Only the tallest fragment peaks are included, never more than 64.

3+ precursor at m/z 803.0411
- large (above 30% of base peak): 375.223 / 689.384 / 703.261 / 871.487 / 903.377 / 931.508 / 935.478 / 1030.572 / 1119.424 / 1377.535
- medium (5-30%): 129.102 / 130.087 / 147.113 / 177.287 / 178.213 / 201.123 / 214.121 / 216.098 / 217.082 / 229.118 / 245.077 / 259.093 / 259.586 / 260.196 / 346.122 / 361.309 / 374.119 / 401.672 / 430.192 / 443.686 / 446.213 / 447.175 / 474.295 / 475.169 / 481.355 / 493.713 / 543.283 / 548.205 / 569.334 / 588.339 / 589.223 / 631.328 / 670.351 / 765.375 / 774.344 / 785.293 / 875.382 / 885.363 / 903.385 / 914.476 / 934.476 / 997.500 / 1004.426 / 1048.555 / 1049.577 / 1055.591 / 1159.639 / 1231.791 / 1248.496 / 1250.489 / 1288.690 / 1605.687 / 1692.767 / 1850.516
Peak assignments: 129.102 -> y1-H2O; 130.087 -> y1-NH3; 147.113 -> y1; 201.123 -> int(VT); 214.121 -> int(NV); 216.098 -> int(TN); 217.082 -> int(TD); 229.118 -> int(EV); 245.077 -> int(DE); 259.093 -> int(EE); 260.196 -> y2; 346.122 -> int(TDE); 374.119 -> int(DEE); 375.223 -> y3; 401.672 -> b7(2+); 430.192 -> int(TNVD); 443.686 -> b8-NH3(2+); 447.175 -> int(TTDE); 474.295 -> y4; 475.169 -> int(TDEE); 493.713 -> b9-H2O(2+); 588.339 -> y5; 589.223 -> b5; 689.384 -> y6; 703.261 -> b6; 785.293 -> b7-NH3; 875.382 -> a8; 885.363 -> b8-H2O; 903.377 -> b8; 914.476 -> y8-NH3; 931.508 -> y8; 1004.426 -> b9; 1030.572 -> y9; 1159.639 -> y10; 1248.496 -> b11; 1377.535 -> b12
Peptide: HGSFC(cam)NVTTDEEVEITNVDIK
Confidence: 0.99
Elemental formula: C101H159N27O39S; Calculated mass: 2406.1009 Da; Mass error: +0.2 ppm; Cleavages seen: 14 of 20; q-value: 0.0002; Residues the ladder does not order: H1-C5, D10-E11, E14-I15

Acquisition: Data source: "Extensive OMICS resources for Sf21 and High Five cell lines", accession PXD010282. The study's record names Spodoptera frugiperda and Trichoplusia ni. Sample details: strain: High Five; material: cells; extract: tryptic peptides, high pH reversed-phase prefractionated; method: MaxQuant Andromeda peak list, HCD FTMS. The sample was digested using trypsin. Processing: isotope clusters collapsed and converted to charge 1; other peaks left as measured.